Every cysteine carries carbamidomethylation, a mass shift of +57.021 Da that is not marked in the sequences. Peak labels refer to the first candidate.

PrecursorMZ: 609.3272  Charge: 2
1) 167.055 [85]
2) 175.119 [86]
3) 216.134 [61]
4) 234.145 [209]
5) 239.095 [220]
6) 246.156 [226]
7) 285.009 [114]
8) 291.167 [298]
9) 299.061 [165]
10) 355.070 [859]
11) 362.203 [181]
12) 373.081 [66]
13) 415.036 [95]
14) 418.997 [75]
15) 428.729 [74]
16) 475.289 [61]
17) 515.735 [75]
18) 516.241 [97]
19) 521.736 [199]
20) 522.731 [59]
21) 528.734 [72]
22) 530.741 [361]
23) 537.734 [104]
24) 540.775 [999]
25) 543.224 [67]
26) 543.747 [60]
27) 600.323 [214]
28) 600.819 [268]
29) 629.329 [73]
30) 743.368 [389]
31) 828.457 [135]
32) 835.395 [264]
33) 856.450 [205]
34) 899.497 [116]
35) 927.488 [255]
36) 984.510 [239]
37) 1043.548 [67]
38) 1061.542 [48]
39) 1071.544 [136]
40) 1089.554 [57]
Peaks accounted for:
| m/z | ion |
|---|---|
| 216.134 | y2-H2O |
| 234.145 | y2 |
| 291.167 | y3 |
| 362.203 | y4 |
| 428.729 | b7++ |
| 475.289 | y5 |
| 516.241 | b4 |
| 600.323 | p-H2O++ |
| 600.819 | p-NH3++ |
| 629.329 | b5 |
| 743.368 | b6 |
| 828.457 | a7 |
| 856.450 | b7 |
| 899.497 | a8 |
| 927.488 | b8 |
| 984.510 | b9 |
| 1043.548 | a10 |
| 1061.542 | y10 |
| 1071.544 | b10 |
Top hit: RTEELNLAGSK 99%
Modified residues: none
Chemical formula: C50H88N16O19
Bonds covered: 8 of 10
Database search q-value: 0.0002
Protein match: Protein SHORT ROOT IN SALT MEDIUM 1 (LOC107802770, A0AC58SDE6)
Precursor neutral mass: 1216.640 Da
Order not shown by the fragments: T2-E4

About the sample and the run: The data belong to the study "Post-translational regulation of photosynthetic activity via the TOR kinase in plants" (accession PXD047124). The sample analysed here came from Nicotiana benthamiana. The study asks how TOR kinase regulates the chloroplast ppGpp synthase RSH3. Proteomic runs in Nicotiana benthamiana leaves test proximity labelling of proteins by TurboID-LST8 against a TurboID-YFP control (with or without co-expressed RSH3-GFP, 30 min or 2 h biotin). They also map phosphosites on immunoprecipitated RSH3 N-terminal region-GFP after TOR inhibition with AZD-8055 or a mock control. Experimental condition: material: leaf. Proteolysis was carried out with trypsin. Run on Q Exactive, fragmented with HCD.